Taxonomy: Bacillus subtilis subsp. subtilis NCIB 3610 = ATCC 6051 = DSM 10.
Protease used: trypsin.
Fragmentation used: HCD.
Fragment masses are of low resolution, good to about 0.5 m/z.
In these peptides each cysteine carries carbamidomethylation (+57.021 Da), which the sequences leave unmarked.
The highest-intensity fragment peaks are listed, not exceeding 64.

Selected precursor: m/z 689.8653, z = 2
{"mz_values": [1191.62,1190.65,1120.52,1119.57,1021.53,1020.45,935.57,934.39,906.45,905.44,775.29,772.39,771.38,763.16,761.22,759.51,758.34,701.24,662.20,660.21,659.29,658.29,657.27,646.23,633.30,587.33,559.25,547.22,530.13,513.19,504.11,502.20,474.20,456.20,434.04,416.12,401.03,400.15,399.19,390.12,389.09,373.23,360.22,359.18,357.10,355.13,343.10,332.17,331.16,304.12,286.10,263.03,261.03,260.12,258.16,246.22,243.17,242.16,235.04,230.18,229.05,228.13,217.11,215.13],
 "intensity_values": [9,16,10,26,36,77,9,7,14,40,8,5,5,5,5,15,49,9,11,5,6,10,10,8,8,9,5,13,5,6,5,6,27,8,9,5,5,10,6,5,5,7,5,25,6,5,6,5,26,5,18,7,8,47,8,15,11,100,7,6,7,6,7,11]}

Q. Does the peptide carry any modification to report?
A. The answer is no.

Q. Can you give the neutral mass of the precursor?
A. The calculation (m/z − 1.00728) × 2 returns 1377.716 Da.

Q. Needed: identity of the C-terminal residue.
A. The residue is lysine (K).

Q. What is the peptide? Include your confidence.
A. TSAVDFGNIDIVK
P(correct): 99%

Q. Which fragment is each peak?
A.
- y2, 246.22
- y5, 587.33
- y7, 758.34
- y10, 1119.57
- y11, 1190.65
- b3, 260.12
- y2-H2O, 228.13
- y2-NH3, 229.05
- b3-H2O, 242.16
- b5-H2O, 456.20
- b8-NH3, 775.29
- a4, 331.16
- b4 or y3, 359.18
- b5 or y4, 474.20
- y8 or b9, 905.44
- y9 or b10, 1020.45
- y7 iso1, 759.51
- y10 iso1, 1120.52
- y11 iso1, 1191.62

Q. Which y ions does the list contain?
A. y2, y5, y7, y10 and y11.

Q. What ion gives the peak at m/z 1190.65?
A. m/z 1190.65 is labelled y11, which refers to the last 11 residues (AVDFGNIDIVK), charge 1+.

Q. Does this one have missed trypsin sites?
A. The peptide contains none.

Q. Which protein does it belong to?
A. Acetolactate synthase (alsS, Q04789), residues 494 to 506.